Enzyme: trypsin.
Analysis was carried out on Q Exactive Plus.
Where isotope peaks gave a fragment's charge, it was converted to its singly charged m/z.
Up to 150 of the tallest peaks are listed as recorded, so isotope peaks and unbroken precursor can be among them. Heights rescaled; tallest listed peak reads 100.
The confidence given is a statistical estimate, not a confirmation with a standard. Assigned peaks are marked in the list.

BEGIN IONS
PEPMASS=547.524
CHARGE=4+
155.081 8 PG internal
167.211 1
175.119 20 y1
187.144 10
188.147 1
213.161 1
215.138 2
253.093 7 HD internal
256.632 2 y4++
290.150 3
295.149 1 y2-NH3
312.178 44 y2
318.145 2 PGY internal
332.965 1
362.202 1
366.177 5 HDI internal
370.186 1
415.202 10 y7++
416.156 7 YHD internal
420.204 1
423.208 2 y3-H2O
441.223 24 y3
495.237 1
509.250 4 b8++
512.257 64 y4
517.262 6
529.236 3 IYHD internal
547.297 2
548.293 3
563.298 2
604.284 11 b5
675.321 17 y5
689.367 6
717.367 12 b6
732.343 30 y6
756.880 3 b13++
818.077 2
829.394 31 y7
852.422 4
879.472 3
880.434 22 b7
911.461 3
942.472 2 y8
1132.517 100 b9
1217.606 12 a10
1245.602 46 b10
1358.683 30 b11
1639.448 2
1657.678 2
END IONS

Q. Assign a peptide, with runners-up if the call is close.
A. FRDNAIYHDILPGYAEHR
Probability correct: 99%